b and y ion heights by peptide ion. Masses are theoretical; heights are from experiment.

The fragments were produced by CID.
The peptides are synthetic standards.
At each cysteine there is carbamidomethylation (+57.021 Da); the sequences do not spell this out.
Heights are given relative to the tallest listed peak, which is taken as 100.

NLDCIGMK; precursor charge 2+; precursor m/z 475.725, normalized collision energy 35
147.113 = 2 y(1)
228.134 = 23 b(2)
278.153 = 2 y(2)
335.175 = 6 y(3)
343.161 = 3 b(3)
362.162 = 2 y(6)^2+
418.704 = 10 y(7)^2+
448.259 = 7 y(4)
503.192 = 2 b(4)
608.289 = 7 y(5)
616.276 = 2 b(5)
673.297 = 1 b(6)
723.316 = 100 y(6)
804.338 = 4 b(7)
836.400 = 3 y(7)

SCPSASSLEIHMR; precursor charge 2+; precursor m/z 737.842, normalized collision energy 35
248.070 = 3 b(2)
306.159 = 2 y(2)
443.218 = 6 y(3)
486.750 = 1 y(8)^2+
503.192 = 2 b(5)
556.302 = 6 y(4)
590.224 = 2 b(6)
614.311 = 100 y(11)^2+
650.787 = 2 b(12)^2+
685.345 = 7 y(5)
694.326 = 4 y(12)^2+
790.340 = 1 b(8)
798.429 = 4 y(6)
885.461 = 9 y(7)
919.383 = 3 b(9)
972.493 = 16 y(8)
1032.467 = 3 b(10)
1043.530 = 5 y(9)
1130.562 = 2 y(10)
1169.526 = 2 b(11)
1227.615 = 20 y(11)
1300.566 = 1 b(12)

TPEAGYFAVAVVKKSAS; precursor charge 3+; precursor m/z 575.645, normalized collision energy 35
199.108 = 8 b(2)
310.192 = 6 y(6)^2+
328.150 = 6 b(3)
359.727 = 4 y(7)^2+
392.214 = 4 y(4)
395.245 = 8 y(8)^2+
399.187 = 6 b(4)
444.779 = 8 y(9)^2+
480.298 = 9 y(10)^2+
520.309 = 9 y(5)
553.832 = 34 y(11)^2+
619.377 = 15 y(6)
635.364 = 8 y(12)^2+
663.874 = 60 y(13)^2+
699.393 = 72 y(14)^2+
718.446 = 11 y(7)
763.914 = 100 y(15)^2+
766.341 = 4 b(7)
789.483 = 13 y(8)
810.443 = 2 b(16)^2+
812.441 = 19 y(16)^2+
837.378 = 11 b(8)
888.551 = 2 y(9)
936.446 = 4 b(9)
1007.483 = 4 b(10)

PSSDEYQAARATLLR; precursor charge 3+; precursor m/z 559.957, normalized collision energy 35
175.119 = 1 y(1)
185.092 = 3 b(2)
272.124 = 1 b(3)
387.151 = 5 b(4)
400.759 = 1 y(7)^2+
401.287 = 1 y(3)
436.277 = 3 y(8)^2+
500.307 = 5 y(9)^2+
502.335 = 1 y(4)
516.194 = 3 b(5)
553.249 = 5 b(10)^2+
573.372 = 2 y(5)
581.838 = 12 y(10)^2+
646.359 = 28 y(11)^2+
679.257 = 1 b(6)
703.873 = 13 y(12)^2+
747.389 = 100 y(13)^2+
752.376 = 3 b(14)^2+
790.905 = 95 y(14)^2+

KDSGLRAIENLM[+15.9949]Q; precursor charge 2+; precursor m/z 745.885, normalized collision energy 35
244.129 = 13 b(2)
294.112 = 13 y(2)
329.188 = 2 b(6)^2+
331.161 = 6 b(3)
388.183 = 2 b(4)
407.196 = 7 y(3)
421.248 = 1 b(8)^2+
485.769 = 16 b(9)^2+
495.755 = 2 y(8)^2+
501.267 = 4 b(5)
521.239 = 8 y(4)
542.791 = 6 b(10)^2+
552.298 = 2 y(9)^2+
580.808 = 6 y(10)^2+
599.333 = 67 b(11)^2+
624.324 = 11 y(11)^2+
650.281 = 18 y(5)
657.368 = 11 b(6)
672.851 = 85 b(12)^2+
681.838 = 19 y(12)^2+
728.405 = 100 b(7)
763.365 = 2 y(6)
834.403 = 5 y(7)
841.489 = 29 b(8)
970.532 = 37 b(9)
990.504 = 5 y(8)
1084.575 = 14 b(10)
1103.588 = 3 y(9)
1160.609 = 4 y(10)
1197.659 = 26 b(11)
1247.641 = 52 y(11)
1344.694 = 13 b(12)
1362.668 = 16 y(12)

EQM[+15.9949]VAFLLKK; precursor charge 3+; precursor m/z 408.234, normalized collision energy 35
251.192 = 6 y(4)^2+
324.726 = 21 y(5)^2+
360.244 = 100 y(6)^2+
388.292 = 10 y(3)
409.779 = 14 y(7)^2+
483.296 = 86 y(8)^2+
501.376 = 5 y(4)
648.444 = 5 y(5)

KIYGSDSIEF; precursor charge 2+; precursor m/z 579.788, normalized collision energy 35
166.086 = 9 y(1)
242.186 = 5 b(2)
295.129 = 16 y(2)
405.250 = 9 b(3)
408.213 = 2 y(3)
432.727 = 2 b(8)^2+
462.271 = 2 b(4)
495.245 = 2 y(4)
497.248 = 40 b(9)^2+
549.303 = 10 b(5)
610.272 = 4 y(5)
664.330 = 5 b(6)
697.304 = 2 y(6)
751.362 = 6 b(7)
754.325 = 8 y(7)
864.446 = 67 b(8)
917.389 = 12 y(8)
993.489 = 100 b(9)

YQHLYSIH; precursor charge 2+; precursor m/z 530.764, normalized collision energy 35
156.077 = 14 y(1)
269.161 = 4 y(2)
292.129 = 28 b(2)
356.193 = 12 y(3)
385.203 = 92 y(6)^2+
429.188 = 24 b(3)
449.233 = 4 y(7)^2+
453.229 = 1 b(7)^2+
519.256 = 32 y(4)
542.272 = 10 b(4)
632.340 = 32 y(5)
705.336 = 12 b(5)
769.399 = 100 y(6)
792.367 = 3 b(6)
905.452 = 15 b(7)

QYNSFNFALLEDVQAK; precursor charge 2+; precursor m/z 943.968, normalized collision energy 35
292.129 = 3 b(2)
346.208 = 7 y(3)
406.172 = 3 b(3)
445.277 = 18 y(4)
458.261 = 17 y(8)^2+
493.204 = 2 b(4)
560.304 = 37 y(5)
567.314 = 1 y(10)^2+
624.335 = 3 y(11)^2+
640.273 = 4 b(5)
689.346 = 63 y(6)
754.315 = 4 b(6)
798.407 = 4 y(14)^2+
802.430 = 100 y(7)
879.938 = 1 y(15)^2+
901.384 = 6 b(7)
915.515 = 67 y(8)
972.421 = 5 b(8)
986.552 = 79 y(9)
1085.505 = 12 b(9)
1133.620 = 43 y(10)
1198.589 = 10 b(10)
1247.663 = 58 y(11)
1327.632 = 8 b(11)
1394.731 = 17 y(12)
1442.659 = 4 b(12)
1481.763 = 15 y(13)
1541.727 = 4 b(13)
1595.806 = 18 y(14)
1669.786 = 3 b(14)
1740.823 = 3 b(15)

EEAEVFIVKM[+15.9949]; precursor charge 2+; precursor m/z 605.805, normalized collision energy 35
259.092 = 3 b(2)
294.148 = 57 y(2)
327.188 = 2 y(5)^2+
330.130 = 4 b(3)
376.722 = 3 y(6)^2+
393.217 = 62 y(3)
441.244 = 33 y(7)^2+
459.172 = 12 b(4)
476.762 = 6 y(8)^2+
506.301 = 68 y(4)
523.282 = 3 b(9)^2+
541.284 = 8 y(9)^2+
558.241 = 25 b(5)
653.369 = 100 y(5)
705.309 = 9 b(6)
752.438 = 34 y(6)
818.393 = 22 b(7)
881.480 = 6 y(7)
917.461 = 32 b(8)
952.517 = 14 y(8)
1045.556 = 18 b(9)

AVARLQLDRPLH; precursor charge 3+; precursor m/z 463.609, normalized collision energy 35
156.077 = 12 y(1)
171.113 = 4 b(2)
261.661 = 8 y(4)^2+
320.200 = 1 b(6)^2+
366.214 = 2 y(3)
375.716 = 1 y(6)^2+
376.742 = 2 b(7)^2+
398.251 = 2 b(4)
434.256 = 4 b(8)^2+
439.746 = 14 y(7)^2+
496.288 = 1 y(8)^2+
511.335 = 1 b(5)
512.307 = 7 b(9)^2+
522.315 = 3 y(4)
560.833 = 3 b(10)^2+
574.338 = 4 y(9)^2+
609.857 = 100 y(10)^2+
617.375 = 63 b(11)^2+
637.342 = 8 y(5)
639.394 = 4 b(6)
659.391 = 12 y(11)^2+
750.426 = 4 y(6)
867.505 = 7 b(8)